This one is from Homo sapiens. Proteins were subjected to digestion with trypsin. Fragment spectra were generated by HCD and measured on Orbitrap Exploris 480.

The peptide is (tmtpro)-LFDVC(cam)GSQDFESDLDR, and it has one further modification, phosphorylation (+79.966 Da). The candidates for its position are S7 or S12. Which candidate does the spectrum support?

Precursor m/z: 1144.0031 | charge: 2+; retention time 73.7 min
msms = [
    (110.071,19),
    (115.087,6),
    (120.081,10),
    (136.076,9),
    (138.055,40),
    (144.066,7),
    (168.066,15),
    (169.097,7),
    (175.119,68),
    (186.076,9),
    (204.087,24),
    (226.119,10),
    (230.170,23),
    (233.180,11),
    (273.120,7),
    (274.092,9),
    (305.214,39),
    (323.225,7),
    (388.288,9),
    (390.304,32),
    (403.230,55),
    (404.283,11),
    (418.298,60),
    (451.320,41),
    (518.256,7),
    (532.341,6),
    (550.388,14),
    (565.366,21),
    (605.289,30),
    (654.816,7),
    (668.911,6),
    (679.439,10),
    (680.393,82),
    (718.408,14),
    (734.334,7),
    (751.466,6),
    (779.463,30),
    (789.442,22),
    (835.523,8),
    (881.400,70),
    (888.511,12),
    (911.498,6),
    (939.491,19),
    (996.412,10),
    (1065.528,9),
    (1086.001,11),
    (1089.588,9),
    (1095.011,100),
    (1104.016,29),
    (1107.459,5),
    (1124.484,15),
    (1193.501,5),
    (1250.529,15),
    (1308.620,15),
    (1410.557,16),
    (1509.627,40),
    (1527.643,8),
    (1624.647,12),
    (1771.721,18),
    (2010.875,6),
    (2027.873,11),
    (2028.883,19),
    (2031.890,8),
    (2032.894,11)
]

Modification at S7 explains y5 at 605.289, y7 at 881.400 and y9 at 1124.484; modification at S12 does not. The peptide is (tmtpro)-LFDVC(cam)GS(ph)QDFESDLDR, with the modification on S7.

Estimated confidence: 99%
Explained peaks: immonium F at 120.081, y1 at 175.119, y2-NH3 at 273.120, tag ion at 305.214, a1 at 390.304, y3 at 403.230, b1 at 418.298, y4 at 518.256, b2 at 565.366, y5 at 605.289, b3 at 680.393, y6 at 734.334, a4 at 751.466, b4 at 779.463, y7 at 881.400, a5 at 911.498, b5 at 939.491, b7-H3PO4 at 1065.528, p-H3PO4++ at 1095.011, y9-NH3 at 1107.459, y9 at 1124.484, y10-H3PO4 at 1193.501, y11-H3PO4 at 1250.529, b9-H3PO4 at 1308.620, y12-H3PO4 at 1410.557, y13-H3PO4 at 1509.627, y14-H3PO4 at 1624.647, y15-H3PO4 at 1771.721